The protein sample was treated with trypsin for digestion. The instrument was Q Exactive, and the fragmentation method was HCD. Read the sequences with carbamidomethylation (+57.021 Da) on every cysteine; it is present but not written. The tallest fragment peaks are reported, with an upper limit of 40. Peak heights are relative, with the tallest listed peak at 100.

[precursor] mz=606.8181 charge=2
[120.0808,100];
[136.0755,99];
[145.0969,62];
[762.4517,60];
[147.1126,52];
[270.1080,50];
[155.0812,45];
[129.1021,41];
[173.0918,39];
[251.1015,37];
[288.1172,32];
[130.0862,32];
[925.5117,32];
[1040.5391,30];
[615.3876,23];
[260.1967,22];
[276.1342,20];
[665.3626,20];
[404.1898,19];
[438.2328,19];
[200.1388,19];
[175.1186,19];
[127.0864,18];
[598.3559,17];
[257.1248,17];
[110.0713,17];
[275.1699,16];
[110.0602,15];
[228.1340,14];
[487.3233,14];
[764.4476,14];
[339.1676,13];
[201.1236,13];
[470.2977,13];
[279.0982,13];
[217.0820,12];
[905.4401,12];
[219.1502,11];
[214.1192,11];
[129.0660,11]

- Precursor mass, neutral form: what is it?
  1211.622 Da, obtained as 2 × (m/z − 1.00728).

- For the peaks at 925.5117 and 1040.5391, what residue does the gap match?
  The difference is 115.0274, which corresponds to aspartate (D), residue mass 115.0269.

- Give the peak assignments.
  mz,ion
147.1126,y1
260.1967,y2
487.3233,y4
615.3876,y5
762.4517,y6
925.5117,y7
1040.5391,y8
173.0918,b2
288.1172,b3
129.1021,y1-H2O
130.0862,y1-NH3
470.2977,y4-NH3
598.3559,y5-NH3
155.0812,b2-H2O
270.1080,b3-H2O
145.0969,a2
200.1388,QV-CO internal
217.0820,TD internal
228.1340,QV internal
251.1015,DY-CO internal
257.1248,QQ internal
276.1342,FQ internal
279.0982,DY internal
404.1898,FQQ internal
120.0808,immonium F
136.0755,immonium Y

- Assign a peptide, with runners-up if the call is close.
  1. ATDYFQQVLK (confident, 99%)